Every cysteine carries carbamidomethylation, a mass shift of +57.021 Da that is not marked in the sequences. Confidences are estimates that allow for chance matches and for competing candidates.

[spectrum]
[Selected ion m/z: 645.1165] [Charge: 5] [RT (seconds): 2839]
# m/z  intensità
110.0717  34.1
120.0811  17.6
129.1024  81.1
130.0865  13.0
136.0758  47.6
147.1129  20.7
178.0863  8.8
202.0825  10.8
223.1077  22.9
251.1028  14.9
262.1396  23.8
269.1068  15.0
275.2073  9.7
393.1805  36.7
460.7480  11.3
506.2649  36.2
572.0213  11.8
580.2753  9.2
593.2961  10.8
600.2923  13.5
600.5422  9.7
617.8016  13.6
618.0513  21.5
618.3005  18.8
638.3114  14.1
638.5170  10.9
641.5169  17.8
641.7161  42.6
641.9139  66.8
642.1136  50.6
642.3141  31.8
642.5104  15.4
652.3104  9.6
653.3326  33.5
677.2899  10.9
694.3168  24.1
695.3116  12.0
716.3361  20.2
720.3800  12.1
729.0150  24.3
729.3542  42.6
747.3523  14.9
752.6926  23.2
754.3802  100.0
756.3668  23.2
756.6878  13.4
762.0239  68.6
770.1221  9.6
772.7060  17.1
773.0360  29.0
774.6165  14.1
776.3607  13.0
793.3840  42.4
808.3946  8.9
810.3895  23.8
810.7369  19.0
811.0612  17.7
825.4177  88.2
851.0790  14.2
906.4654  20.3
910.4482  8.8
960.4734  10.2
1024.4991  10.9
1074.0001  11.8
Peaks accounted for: 147.1129 is y1 +K | 262.1396 is y2 +D | 393.1805 is y3 +M | 506.2649 is y4 +I | 653.3326 is y5 +F | 754.3802 is y6 +T | 825.4177 is y7 +A | 720.3800 is y12^2 | 1024.4991 is y17^2 | 729.0150 is y18^3 +H | 772.7060 is y19^3 +M | 910.4482 is y23^3 | 580.2753 is b5 | 694.3168 is b6 +N | 793.3840 is b7 +V | 906.4654 is b8 +I | 652.3104 is b11^2 +MHE | 1074.0001 is b18^2 | 716.3361 is b18^3 | 762.0239 is b19^3 +H | 129.1024 is y1-18 | 130.0865 is y1-17 | 808.3946 is y7-17 | 460.7480 is y8-18^2 | 677.2899 is b6-17 | 776.3607 is b7-17 | 641.5169 is precursor-18^5 | 641.7161 is precursor-17^5 | 202.0825 is int. SN | 223.1077 is int. YS-28 | 251.1028 is int. YS | 269.1068 is int. MH | 110.0717 is imm(H) | 120.0811 is imm(F) | 136.0758 is imm(Y) | 641.9139 is precursor-17^5 isotope | 642.1136 is precursor-17^5 2nd isotope | 642.3141 is precursor-17^5 3rd isotope | 729.3542 is y18^3 isotope | 773.0360 is y19^3 isotope
First choice: KYSNSNVIMHETSQYHVQHLATFIMDK, confident
Calculated mass: 3220.5434 Da | Matched intensity: 77% | Protein's organism: Homo sapiens | Neutral mass: 3220.546 Da

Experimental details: The origin of the sample is Homo sapiens. Proteolysis was carried out with trypsin. The data were collected using HCD fragmentation.